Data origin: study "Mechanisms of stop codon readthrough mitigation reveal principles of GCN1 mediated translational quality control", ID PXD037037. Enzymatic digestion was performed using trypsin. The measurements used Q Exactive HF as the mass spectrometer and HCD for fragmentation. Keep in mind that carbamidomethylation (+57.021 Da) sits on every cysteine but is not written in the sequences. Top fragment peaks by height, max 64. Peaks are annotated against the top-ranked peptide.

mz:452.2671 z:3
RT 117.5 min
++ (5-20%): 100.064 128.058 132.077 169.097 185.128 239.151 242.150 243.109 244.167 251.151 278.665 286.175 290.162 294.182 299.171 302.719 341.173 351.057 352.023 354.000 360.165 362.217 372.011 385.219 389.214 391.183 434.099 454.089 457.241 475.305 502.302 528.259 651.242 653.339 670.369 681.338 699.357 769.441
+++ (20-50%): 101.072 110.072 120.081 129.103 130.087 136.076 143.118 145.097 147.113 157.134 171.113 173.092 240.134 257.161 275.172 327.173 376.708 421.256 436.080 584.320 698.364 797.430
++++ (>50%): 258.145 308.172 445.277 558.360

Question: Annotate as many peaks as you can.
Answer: 101.072 -> Imm-Q; 110.072 -> Imm-H; 129.103 -> y1-18; 130.087 -> y1-17; 136.076 -> Imm-Y; 143.118 -> a2; 147.113 -> y1; 171.113 -> b2; 242.150 -> internal IQ; 251.151 -> internal LH; 257.161 -> y2-18; 258.145 -> y2-17; 275.172 -> y2; 290.162 -> b3-18; 299.171 -> internal GIQ; 308.172 -> b3; 341.173 -> b6-17^2; 421.256 -> b4; 445.277 -> y4; 528.259 -> internal HLYN; 558.360 -> y5; 584.320 -> b5; 670.369 -> a6; 681.338 -> b6-17; 698.364 -> b6; 769.441 -> a7; 797.430 -> b7

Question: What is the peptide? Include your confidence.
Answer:
- GLHLYNVLGIQK, probability 99%

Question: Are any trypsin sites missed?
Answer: There are none.

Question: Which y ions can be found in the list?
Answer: y1, y2, y4 and y5.

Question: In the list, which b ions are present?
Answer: b2, b3, b4, b5, b6 and b7.